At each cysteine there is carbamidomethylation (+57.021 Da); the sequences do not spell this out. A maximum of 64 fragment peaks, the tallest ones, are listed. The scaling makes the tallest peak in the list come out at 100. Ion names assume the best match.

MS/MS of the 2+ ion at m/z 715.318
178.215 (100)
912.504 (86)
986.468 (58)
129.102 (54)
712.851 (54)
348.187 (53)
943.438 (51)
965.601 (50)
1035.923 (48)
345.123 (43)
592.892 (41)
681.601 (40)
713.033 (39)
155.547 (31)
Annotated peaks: y3 +NSK 348.19, y8 943.44, b3 +CPS 345.12, y1-H2O 129.10
Candidates, best first:
1) CPSAAAQHCVNSK (75%)
2) another sequence or form (25%)

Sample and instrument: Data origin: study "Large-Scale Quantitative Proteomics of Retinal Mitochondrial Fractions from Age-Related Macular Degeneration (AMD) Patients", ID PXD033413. The material is from Homo sapiens. Conditions of this sample: material: retinal pigment epithelium, organelle-enriched fraction; clinical group: early AMD (Minnesota Grading System stage 2). The peptides result from digestion with trypsin. Tandem mass spectra were obtained on Orbitrap Fusion Lumos.